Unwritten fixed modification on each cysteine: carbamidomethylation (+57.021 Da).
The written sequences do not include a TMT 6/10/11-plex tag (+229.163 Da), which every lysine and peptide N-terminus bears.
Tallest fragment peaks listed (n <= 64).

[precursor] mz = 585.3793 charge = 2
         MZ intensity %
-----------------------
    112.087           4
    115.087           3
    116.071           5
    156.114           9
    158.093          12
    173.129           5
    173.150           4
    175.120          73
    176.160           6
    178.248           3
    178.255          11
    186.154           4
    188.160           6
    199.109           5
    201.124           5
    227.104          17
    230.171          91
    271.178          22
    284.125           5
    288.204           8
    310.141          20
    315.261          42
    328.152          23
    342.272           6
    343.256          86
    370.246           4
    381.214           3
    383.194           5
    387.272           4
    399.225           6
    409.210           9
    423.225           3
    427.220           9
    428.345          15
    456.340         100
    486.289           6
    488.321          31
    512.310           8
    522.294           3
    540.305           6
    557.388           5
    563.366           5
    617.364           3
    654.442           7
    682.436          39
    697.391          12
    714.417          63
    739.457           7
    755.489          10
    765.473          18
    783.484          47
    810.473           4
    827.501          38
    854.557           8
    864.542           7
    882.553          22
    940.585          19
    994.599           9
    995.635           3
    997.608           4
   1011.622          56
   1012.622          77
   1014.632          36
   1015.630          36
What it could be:
* LLPETVLR (99%)
Modified residues: only the fixed ones
Elemental formula: C51[13C]4H97N12[15N]O14
Calculated mass: 1168.7382 Da
Error: +5.0 ppm
Share of listed intensity explained: 70%
From protein: 4-hydroxy-tetrahydrodipicolinate synthase (dapA, B8FQY8)
Peptide ends: one end was not made by the enzyme
Identified fragments: 112.087: imm R-NH3, 158.093: y1-NH3, 173.129: internal-TV-CO, 175.120: y1, 199.109: internal-PE-CO, 201.124: internal-TV, 227.104: internal-PE, 230.171: cleaved tag, 271.178: y2-NH3, 288.204: y2, 310.141: internal-PET-H2O, 315.261: a1, 328.152: internal-PET, 343.256: b1, 370.246: y3-NH3, 387.272: y3, 427.220: internal-PETV, 428.345: a2, 456.340: b2, 488.321: y4, 540.305: internal-PETVL, 617.364: y5, 654.442: a4, 682.436: b4, 697.391: y6-NH3, 714.417: y6, 755.489: a5, 765.473: b5-H2O, 783.484: b5, 810.473: y7-NH3, 827.501: y7, 854.557: a6, 864.542: b6-H2O, 882.553: b6, 995.635: b7

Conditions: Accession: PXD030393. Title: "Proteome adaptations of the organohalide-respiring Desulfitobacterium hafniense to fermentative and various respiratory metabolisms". Sampled organism(s): Desulfitobacterium hafniense DCB-2. Sample conditions: strain: DCB-2; material: cells; extract: OFF-Gel peptide fraction; fraction: 06. Proteins were subjected to digestion with trypsin. Instrument used: Orbitrap Fusion Lumos. Fragmentation used: HCD.